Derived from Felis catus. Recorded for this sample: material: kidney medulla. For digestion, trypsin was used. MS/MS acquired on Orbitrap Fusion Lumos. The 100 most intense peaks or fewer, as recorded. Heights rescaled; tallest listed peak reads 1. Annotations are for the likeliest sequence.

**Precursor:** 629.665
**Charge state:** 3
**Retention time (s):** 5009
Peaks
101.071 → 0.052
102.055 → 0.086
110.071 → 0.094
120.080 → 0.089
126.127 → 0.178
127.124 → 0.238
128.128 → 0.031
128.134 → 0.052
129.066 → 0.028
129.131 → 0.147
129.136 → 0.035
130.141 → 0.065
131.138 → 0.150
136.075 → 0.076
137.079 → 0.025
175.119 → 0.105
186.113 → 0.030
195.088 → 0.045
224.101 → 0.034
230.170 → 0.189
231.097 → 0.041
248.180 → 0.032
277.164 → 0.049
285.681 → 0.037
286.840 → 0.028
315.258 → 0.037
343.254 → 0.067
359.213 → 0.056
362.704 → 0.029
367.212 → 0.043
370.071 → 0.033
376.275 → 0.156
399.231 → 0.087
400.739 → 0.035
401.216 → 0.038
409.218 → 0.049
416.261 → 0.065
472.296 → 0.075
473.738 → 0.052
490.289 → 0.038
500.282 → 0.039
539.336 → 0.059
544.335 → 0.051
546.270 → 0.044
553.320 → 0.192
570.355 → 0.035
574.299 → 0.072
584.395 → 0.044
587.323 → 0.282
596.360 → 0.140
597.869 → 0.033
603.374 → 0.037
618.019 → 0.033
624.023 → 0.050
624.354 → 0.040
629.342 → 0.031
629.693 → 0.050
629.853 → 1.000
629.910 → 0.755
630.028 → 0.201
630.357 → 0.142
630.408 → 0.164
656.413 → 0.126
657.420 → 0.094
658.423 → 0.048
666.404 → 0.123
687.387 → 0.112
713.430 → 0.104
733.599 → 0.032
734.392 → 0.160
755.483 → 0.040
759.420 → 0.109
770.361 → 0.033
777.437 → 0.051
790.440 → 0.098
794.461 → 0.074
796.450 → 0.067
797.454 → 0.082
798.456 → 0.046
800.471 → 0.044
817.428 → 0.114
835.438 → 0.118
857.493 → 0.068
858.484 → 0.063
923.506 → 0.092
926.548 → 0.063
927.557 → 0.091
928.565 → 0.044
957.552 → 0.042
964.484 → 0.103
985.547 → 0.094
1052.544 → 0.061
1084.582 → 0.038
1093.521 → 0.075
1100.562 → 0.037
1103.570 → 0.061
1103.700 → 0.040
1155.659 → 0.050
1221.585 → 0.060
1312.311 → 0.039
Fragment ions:
  175.119 y1 +R
  416.261 y3 +QI
  553.320 y4 +H
  277.164 y4²⁺
  666.404 y5 +I
  794.461 y6 +Q
  923.506 y7 +E
  1052.544 y8 +E
  359.213 b1 +(tmt)-E
  472.296 b2 +L
  587.323 b3 +D
  734.392 b4 +F
  835.438 b5 +T
  964.484 b6 +E
  1093.521 b7 +E
  1221.585 b8 +Q
  399.231 y3-NH3
  777.437 y6-NH3
  817.428 b5-H2O
  101.071 imm. Q
  102.055 imm. E
  110.071 imm. H
  120.080 imm. F
  230.170 intact tag
  126.127 reporter ion
  127.124 reporter ion
  128.128 reporter ion
  128.134 reporter ion
  129.131 reporter ion
  129.136 reporter ion
  130.141 reporter ion
  131.138 reporter ion
Proposed sequence: (tmt)-ELDFTEEQIHQIR
Confidence: 0.99
Molecular formula: C80[13C]4H132N21[15N]O27; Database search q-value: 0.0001; Protein match: Ankyrin 2 (ANK2, A0ABI7Y0V4); Location: 3614-3626; Protein's organism: Felis catus; Precursor neutral mass: 1885.973 Da; Stretches of unproven order: Q11-I12